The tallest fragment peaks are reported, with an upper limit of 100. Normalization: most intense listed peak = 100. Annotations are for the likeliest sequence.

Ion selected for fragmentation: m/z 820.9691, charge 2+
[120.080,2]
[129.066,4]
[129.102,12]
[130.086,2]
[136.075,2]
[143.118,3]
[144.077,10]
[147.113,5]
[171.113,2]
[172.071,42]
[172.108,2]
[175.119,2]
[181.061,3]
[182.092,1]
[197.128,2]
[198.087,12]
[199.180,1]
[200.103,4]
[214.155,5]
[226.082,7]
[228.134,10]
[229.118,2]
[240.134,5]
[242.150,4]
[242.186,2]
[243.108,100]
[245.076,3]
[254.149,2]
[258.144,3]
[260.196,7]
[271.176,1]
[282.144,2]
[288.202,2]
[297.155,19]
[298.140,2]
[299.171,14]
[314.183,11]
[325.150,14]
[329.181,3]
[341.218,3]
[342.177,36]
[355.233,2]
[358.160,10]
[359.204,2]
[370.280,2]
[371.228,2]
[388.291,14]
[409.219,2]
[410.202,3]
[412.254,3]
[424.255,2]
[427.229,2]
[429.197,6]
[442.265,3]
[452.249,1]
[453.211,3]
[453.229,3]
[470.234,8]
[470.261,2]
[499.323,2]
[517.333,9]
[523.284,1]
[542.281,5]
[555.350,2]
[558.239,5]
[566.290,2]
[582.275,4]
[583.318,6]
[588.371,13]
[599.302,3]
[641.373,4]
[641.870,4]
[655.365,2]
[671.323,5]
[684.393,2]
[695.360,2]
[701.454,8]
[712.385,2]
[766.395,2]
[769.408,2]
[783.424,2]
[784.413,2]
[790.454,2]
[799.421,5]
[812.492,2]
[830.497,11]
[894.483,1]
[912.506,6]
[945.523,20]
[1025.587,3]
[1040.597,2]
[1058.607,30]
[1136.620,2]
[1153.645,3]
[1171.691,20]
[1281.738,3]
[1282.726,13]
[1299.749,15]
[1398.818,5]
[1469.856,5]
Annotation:
y1-H2O	129.102
y1-NH3	130.086
int. AV-CO	143.118
a1	144.077
y1	147.113
int. AV	171.113
b1	172.071
int. QI-CO	214.155
b2-NH3	226.082
int. VQ	228.134
int. LD	229.118
int. EK-H2O	240.134
int. QI	242.150
y2-H2O	242.186
b2	243.108
int. DE	245.076
int. EK	258.144
y2	260.196
int. AVQ	299.171
a3	314.183
b3-NH3	325.150
int. AEK	329.181
int. VQI	341.218
b3	342.177
int. QIL	355.233
int. LDE	358.160
y3-H2O	370.280
int. EKL	371.228
y3	388.291
int. AVQI	412.254
int. DELA	429.197
int. LAEK	442.265
b4-NH3	453.211
b4	470.234
int. QILD	470.261
y4-H2O	499.323
y4	517.333
b5-NH3	566.290
b5	583.318
y5	588.371
y11-H2O²⁺	641.373
y11-NH3²⁺	641.870
y6	701.454
y7-H2O	812.492
y7	830.497
y8	945.523
y9-H2O	1040.597
y9	1058.607
y10	1171.691
y11-H2O	1281.738
y11-NH3	1282.726
y11	1299.749
y12	1398.818
y13	1469.856
Proposed sequence: [+43.0058]-QAVQILDELAEKLK (99%)
PTMs: carbamylation on the N-terminus
Elemental formula: C72H125N19O24
Monoisotopic mass: 1639.9145 Da
Bond coverage: 13 of 13
From protein: Endophilin-A2 (SH3GL1, Q99961)
Species: Homo sapiens
Observed mass: 1639.924 Da
Stretches of unproven order: none

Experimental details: Species: Homo sapiens. Experimental condition: clinical group: histologically normal; time: fetal; material: testis; extract: basic reversed-phase peptide fractionation; method: basic reversed-phase fractionation, LTQ Orbitrap Elite; fraction: 21. The protein sample was treated with trypsin for digestion. Fragmentation was done with HCD.